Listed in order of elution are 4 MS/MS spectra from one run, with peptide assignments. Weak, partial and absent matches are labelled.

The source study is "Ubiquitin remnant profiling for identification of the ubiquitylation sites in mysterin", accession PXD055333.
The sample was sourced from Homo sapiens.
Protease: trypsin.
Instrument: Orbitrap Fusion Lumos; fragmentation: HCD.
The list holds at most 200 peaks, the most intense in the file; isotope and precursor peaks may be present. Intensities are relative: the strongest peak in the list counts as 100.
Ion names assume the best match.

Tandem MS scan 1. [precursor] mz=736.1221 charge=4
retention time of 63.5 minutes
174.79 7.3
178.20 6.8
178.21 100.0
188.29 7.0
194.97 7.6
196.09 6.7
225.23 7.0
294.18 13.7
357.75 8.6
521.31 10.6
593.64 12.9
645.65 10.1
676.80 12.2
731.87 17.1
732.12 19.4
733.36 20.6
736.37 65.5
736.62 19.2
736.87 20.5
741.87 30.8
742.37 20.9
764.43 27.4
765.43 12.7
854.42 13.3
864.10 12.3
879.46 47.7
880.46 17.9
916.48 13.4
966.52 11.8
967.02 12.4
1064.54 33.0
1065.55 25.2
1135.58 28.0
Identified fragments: 294.18 (y2 +FK) | 521.31 (y4 +VQ) | 764.43 (y7 +GSV) | 879.46 (y8 +D) | 1064.54 (y10 +GQ) | 1135.58 (y11 +A) | 676.80 (b11++) | 854.42 (b14++ +NLK) | 645.65 (b17+++ +VAG) | 731.87 (parent-NH3++++) | 732.12 (parent-NH3++++ isotope) | 765.43 (y7 isotope) | 880.46 (y8 isotope)
Assignment: EGVK[GG]TEN[Deamidated]NDHINLKVAGQDGSVVQFK (confidence 30%); alternatively EGVK[GG]TENN[Deamidated]DHINLKVAGQDGSVVQFK (confidence 30%); alternatively EGVK[GG]TENNDHIN[Deamidated]LKVAGQDGSVVQFK (confidence 25%)
Source protein: Small ubiquitin-related modifier 2 (SUMO2, P61956); Observed mass: 2940.459 Da

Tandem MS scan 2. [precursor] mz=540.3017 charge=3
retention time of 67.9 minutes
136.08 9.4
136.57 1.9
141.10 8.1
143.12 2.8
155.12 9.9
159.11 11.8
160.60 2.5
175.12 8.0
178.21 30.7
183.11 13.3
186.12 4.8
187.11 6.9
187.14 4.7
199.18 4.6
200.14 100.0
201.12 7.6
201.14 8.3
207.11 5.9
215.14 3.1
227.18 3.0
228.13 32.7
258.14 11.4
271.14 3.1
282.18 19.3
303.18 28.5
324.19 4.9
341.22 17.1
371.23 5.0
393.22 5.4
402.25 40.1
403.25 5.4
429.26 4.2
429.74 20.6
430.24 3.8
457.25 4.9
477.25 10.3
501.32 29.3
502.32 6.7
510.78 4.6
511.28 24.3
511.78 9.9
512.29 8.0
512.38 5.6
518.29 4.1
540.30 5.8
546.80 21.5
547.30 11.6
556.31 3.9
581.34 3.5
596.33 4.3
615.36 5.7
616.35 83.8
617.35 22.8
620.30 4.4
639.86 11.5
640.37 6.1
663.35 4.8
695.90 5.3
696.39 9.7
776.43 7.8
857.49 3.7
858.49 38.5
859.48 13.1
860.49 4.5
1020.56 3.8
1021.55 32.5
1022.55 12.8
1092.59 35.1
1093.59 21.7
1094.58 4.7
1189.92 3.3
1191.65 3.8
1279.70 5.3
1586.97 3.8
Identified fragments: 175.12 (y1 +R) | 303.18 (y2 +Q) | 615.36 (y6) | 858.49 (y8 +KN[Deamidated]) | 429.74 (y8++) | 1021.55 (y9 +Y) | 511.28 (y9++) | 1092.59 (y10 +A) | 546.80 (y10++) | 1191.65 (y11 +V) | 596.33 (y11++) | 696.39 (y13++ +LS) | 228.13 (b2 +NL) | 341.22 (b3 +L) | 324.19 (b3-NH3) | 581.34 (b6-NH3) | 200.14 (a2) | 540.30 (parent+++) | 159.11 (int. SV-CO) | 183.11 (int. LS-H2O) | 187.11 (int. SV) | 199.18 (int. LL-CO) | 201.12 (int. LS) | 227.18 (int. LL) | 258.14 (int. SVA) | 371.23 (int. LSVA) | 136.08 (imm. Y) | 201.14 (a2 isotope) | 430.24 (y8++ isotope) | 511.78 (y9++ isotope) | 547.30 (y10++ isotope) | 859.48 (y8 isotope) | 860.49 (y8 2nd isotope) | 1022.55 (y9 isotope) | 1093.59 (y10 isotope)
Assignment: NLLSVAYKN[Deamidated]VVGGQR (confidence 90%)
Modified residues: deamidation on N9; Source protein: 14-3-3 protein sigma (SFN, P31947); Observed mass: 1617.883 Da

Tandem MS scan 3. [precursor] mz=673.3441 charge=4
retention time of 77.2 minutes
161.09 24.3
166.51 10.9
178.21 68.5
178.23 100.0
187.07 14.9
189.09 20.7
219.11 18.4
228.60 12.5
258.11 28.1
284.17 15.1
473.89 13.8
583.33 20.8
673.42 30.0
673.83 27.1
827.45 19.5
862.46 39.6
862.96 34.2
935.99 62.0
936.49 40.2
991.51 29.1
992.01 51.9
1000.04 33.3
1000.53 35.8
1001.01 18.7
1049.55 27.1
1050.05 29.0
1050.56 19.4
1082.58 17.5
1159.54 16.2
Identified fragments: 284.17 (y2 +HK) | 583.33 (y4 +GK[GG]) | 862.46 (y14++) | 935.99 (y15++ +F) | 1000.04 (y16++ +Q) | 1049.55 (y17++ +V) | 189.09 (b2 +ST) | 991.51 (y16-NH3++) | 161.09 (a2) | 258.11 (int. GEA) | 936.49 (y15++ isotope) | 992.01 (y16-NH3++ isotope) | 1050.05 (y17++ isotope)
Assignment: STGEAFVQFASK[GG]EIAENALGK[GG]HK (confidence 30%)
Observed mass: 2689.347 Da

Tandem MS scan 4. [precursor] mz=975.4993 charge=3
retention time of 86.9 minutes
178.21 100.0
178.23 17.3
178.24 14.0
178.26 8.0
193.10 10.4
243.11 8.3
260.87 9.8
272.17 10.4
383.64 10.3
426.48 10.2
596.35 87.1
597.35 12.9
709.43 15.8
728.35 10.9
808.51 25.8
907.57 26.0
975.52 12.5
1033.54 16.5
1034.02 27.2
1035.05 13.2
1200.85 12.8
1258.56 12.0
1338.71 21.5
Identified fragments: 272.17 (y2 +PR) | 596.35 (y6) | 709.43 (y7 +I) | 808.51 (y8 +V) | 907.57 (y9 +V) | 1338.71 (y13) | 1033.54 (y18++) | 193.10 (a2)
Assignment: GYLGPEQLPDC[Carbamidomethyl]LK[GG]GC[Carbamidomethyl]DVVVIPAGVPR selected as M+1 (confidence 90%)
Modified residues: carbamidomethylation on C11, a diglycine remnant of ubiquitin on K13 and carbamidomethylation on C15; Source protein: Malate dehydrogenase, mitochondrial (MDH2, P40926); Observed mass: 2923.476 Da (M+1 peak)